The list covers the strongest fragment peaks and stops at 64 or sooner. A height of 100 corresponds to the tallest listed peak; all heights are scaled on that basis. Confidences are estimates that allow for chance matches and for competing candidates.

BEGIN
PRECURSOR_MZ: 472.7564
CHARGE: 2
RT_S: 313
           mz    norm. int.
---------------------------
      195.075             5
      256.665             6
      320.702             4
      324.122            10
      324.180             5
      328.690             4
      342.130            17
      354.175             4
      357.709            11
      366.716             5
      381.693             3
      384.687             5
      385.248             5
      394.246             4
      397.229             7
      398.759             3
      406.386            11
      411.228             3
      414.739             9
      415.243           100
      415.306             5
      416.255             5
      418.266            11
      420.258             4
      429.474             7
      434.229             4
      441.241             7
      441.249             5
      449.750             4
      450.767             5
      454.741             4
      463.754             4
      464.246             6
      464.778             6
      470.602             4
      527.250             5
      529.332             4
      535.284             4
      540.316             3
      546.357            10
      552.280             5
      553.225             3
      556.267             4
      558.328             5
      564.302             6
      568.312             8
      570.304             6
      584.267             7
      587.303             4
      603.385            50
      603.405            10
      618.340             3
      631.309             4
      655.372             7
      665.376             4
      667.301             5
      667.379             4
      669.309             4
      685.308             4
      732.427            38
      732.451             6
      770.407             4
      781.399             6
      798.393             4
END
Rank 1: DPEGKGTIK, 0.99
Elemental formula: C40H69N11O15
Mass error: +0.8 ppm
Matched intensity: 56%
Bonds covered: 8 of 8
Observed mass: 943.498 Da
Stretches of unproven order: none
Ion assignments:
195.075	b(2)-H2O
324.122	b(3)-H2O
342.130	b(3)
357.709	y(7)-H2O²⁺
366.716	y(7)²⁺
415.243	y(8)²⁺
418.266	y(4)
463.754	precursor-H2O²⁺
464.246	precursor-NH3²⁺
527.250	b(5)
529.332	y(5)-NH3
546.357	y(5)
584.267	b(6)
603.385	y(6)
667.301	b(7)-H2O
685.308	b(7)
732.427	y(7)
770.407	a(8)
798.393	b(8)

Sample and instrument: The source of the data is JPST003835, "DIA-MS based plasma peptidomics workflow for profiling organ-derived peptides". In terms of species, the sample is from Mus musculus. Experimental condition: material: muscle; extract: endogenous peptide extract. The analysis was done without digesting the sample with a protease. The mass spectrometer used for acquisition was timsTOF HT.